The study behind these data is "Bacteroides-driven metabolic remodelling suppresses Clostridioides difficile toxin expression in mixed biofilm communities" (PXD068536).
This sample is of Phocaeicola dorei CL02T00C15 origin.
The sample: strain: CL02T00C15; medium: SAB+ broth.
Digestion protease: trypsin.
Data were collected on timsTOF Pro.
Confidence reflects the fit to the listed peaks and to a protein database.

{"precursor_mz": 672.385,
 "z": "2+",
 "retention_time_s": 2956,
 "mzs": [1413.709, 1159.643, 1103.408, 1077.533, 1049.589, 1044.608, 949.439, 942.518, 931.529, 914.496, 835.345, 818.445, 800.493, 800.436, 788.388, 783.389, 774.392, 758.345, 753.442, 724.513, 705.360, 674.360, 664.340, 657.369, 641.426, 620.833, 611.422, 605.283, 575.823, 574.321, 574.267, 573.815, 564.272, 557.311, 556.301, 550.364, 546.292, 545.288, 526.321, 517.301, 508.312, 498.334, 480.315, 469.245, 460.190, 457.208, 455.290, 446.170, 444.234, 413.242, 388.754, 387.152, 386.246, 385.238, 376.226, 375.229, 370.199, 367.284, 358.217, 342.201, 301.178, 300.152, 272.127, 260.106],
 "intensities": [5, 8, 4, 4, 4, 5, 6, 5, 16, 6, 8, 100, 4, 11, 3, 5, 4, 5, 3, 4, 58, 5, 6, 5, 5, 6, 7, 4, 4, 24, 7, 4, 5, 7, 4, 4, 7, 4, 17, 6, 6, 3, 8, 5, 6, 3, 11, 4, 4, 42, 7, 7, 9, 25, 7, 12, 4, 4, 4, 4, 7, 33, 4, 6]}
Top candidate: LADLILMQAEVK
Conf.: confident, 99%
Mods: none
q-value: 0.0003
Peak assignments: 375.23 = y3 +EVK | 574.32 = y5 +QA | 705.36 = y6 +M | 818.45 = y7 +L | 931.53 = y8 +I | 1044.61 = y9 +L | 1159.64 = y10 +D | 300.15 = b3 +LAD | 413.24 = b4 +L | 526.32 = b5 +I | 556.30 = y5-H2O | 800.44 = y7-H2O | 914.50 = y8-NH3 | 508.31 = b5-H2O | 260.11 = int(MQ) | 342.20 = int(DLI) | 358.22 = int(ILM) | 455.29 = int(DLIL) | 460.19 = int(MQAE)